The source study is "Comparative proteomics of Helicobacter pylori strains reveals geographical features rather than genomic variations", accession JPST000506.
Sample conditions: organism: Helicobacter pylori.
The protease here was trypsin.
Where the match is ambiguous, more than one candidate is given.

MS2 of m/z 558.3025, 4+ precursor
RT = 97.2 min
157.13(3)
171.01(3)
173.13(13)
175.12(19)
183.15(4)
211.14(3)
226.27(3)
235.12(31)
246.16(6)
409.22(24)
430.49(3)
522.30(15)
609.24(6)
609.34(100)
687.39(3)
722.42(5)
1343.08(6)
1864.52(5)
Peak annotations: 175.12 y1 | 183.15 PL-CO internal | 211.14 PL internal | 235.12 b2 | 246.16 y2 | 409.22 y3 | 522.30 y4 | 609.34 y5 | 722.42 y6
Potential peptides:
1) HPTSGKDPLALIDYISLYAR [fairly confident]
Modified residues: none; Elemental formula: C102H160N26O30; Precursor error: +0.7 ppm; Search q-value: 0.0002; Source protein: L-serine dehydratase (sdaA, P56072); Location: 251-270; Protein's organism: Helicobacter pylori; Measured neutral mass: 2229.181 Da